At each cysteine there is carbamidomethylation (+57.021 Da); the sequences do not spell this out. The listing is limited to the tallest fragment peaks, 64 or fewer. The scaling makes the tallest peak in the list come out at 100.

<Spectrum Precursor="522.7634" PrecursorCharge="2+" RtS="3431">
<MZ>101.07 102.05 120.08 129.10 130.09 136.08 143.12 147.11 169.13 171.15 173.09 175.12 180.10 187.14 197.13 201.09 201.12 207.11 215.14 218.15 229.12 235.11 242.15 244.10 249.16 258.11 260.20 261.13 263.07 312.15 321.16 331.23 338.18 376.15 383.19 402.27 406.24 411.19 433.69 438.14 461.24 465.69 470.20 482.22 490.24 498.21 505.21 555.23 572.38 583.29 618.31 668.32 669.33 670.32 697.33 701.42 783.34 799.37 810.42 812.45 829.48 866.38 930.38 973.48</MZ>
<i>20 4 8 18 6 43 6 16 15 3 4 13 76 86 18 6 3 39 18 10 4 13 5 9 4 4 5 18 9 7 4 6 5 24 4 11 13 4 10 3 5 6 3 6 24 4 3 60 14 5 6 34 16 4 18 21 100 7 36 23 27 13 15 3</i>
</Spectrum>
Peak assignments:
m/z 147.11: y1 +K
m/z 260.20: y2 +L
m/z 583.29: y4 +CY
m/z 697.33: y5 +N
m/z 810.42: y6 +L
m/z 973.48: y7 +Y
m/z 235.11: b2 +AY
m/z 129.10: y1-H2O
m/z 130.09: y1-NH3
m/z 207.11: a2
m/z 136.08: imm(Y)
Rank 1: AYLNCYLK
Assignment confidence: 99%
Mods: only the fixed ones
Calculated mass: 1043.5110 Da
Intensity explained: 20%
Bonds covered: 6 of 7
Measured neutral mass: 1043.512 Da
Order not shown by the fragments: C5-Y6
Another precursor seems to contribute: LM[+15.9949]DIGCYR (2+), giving y1 175.12, b2 261.13, y2 338.18, b3 376.15, y3 498.21, y4 555.23, y5 668.32, y6 783.34, y7 930.38

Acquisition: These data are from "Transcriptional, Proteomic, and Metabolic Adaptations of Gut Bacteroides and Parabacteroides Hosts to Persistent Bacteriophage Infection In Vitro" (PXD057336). The sample was digested using trypsin. How were the spectra acquired? On Orbitrap Exploris 480, using HCD.